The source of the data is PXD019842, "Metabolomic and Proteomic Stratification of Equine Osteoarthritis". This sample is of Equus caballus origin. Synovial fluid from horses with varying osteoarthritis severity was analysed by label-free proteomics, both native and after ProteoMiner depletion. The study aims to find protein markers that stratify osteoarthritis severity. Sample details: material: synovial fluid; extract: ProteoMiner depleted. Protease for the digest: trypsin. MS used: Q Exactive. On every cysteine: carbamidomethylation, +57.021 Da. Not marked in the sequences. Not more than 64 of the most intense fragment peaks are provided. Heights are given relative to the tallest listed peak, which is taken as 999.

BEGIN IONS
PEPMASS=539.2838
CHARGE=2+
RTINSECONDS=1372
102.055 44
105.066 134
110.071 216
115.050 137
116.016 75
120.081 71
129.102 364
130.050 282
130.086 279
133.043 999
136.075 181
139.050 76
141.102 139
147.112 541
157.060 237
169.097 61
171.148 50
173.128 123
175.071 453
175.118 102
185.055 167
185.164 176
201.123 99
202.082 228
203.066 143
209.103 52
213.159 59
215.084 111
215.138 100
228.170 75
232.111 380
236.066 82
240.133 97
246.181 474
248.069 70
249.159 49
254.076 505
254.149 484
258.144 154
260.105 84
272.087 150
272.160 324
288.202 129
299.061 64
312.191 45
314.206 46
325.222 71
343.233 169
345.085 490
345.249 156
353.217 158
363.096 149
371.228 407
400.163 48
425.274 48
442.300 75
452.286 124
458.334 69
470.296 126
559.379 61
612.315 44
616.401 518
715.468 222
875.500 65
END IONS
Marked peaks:
147.112,y1 +K
246.181,y2 +V
345.249,y3 +V
458.334,y4 +L
559.379,y5 +T
616.401,y6 +G
715.468,y7 +V
875.500,y8 +C
203.066,b2 +DS
363.096,b3 +C
129.102,y1-H2O
130.086,y1-NH3
228.170,y2-H2O
185.055,b2-H2O
345.085,b3-H2O
175.071,a2
240.133,internal-VGT-H2O
254.149,internal-GTL-H2O
258.144,internal-VGT
272.160,internal-GTL
314.206,internal-TLV
371.228,internal-VGTL
133.043,C(cam) immonium
Sequences that fit:
* DSCVGTLVVK [0.99]
Mods: only the fixed ones
Calculated mass: 1076.5536 Da
Share of listed intensity explained: 57%
Bond coverage: 8 of 9
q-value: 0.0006
Protein match: Complement C3 (C3, A0A9L0RG95)
Residues: 629-638
Taxon: Equus caballus
Neutral mass: 1076.553 Da
Residues the ladder does not order: D1-S2